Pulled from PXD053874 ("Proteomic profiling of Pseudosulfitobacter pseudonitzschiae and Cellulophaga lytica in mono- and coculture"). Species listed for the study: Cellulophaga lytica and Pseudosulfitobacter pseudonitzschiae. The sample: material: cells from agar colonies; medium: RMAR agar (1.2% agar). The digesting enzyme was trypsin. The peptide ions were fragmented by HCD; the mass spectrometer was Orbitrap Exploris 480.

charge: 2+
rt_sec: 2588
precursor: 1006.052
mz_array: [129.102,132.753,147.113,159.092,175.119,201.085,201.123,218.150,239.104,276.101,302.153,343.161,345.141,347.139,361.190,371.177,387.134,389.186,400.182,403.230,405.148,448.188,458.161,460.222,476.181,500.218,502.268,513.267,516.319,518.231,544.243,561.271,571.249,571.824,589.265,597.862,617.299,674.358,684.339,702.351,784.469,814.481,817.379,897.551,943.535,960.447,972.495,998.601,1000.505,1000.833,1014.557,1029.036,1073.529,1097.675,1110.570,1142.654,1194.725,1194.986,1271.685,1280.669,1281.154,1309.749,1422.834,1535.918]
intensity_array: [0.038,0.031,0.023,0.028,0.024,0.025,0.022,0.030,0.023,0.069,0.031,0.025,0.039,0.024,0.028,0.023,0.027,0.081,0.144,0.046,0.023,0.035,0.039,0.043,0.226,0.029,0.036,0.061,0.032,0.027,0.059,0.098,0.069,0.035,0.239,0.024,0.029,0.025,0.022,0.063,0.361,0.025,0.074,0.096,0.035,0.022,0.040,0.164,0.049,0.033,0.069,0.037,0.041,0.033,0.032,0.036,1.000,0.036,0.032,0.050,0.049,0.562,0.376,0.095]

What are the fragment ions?
y1 +R: 175.119
y7: 784.469
y8 +L: 897.551
y9 +T: 998.601
y10 +V: 1097.675
y11 +P: 1194.725
y11 2+: 597.862
y12 +D: 1309.749
y13 +I: 1422.834
y14 +I: 1535.918
b2 +AE: 201.085
b4 +SG: 345.141
b5 +M: 476.181
b6 +I: 589.265
b7 +I: 702.351
b8 +D: 817.379
b7-H2O: 684.339
a5: 448.188
a6: 561.271
a7: 674.358
int. VT: 201.123
int. SGM: 276.101
int. GMI: 302.153
int. SGMI: 389.186
int. ESGM: 405.148

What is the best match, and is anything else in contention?
#1 AESGMIIDPVTLPLNSVVR (prob. 0.99)
Looks chimeric with: DLNNPDKYIGSVENWEKAENAIINAAK, charge 3, m/z 1006.18; its peaks: y1 147.113, y2 218.150, b3 343.161, y4 403.230, y5 516.319, y8 814.481, b8 960.447, y10 1014.557, b9 1073.529, y11 1142.654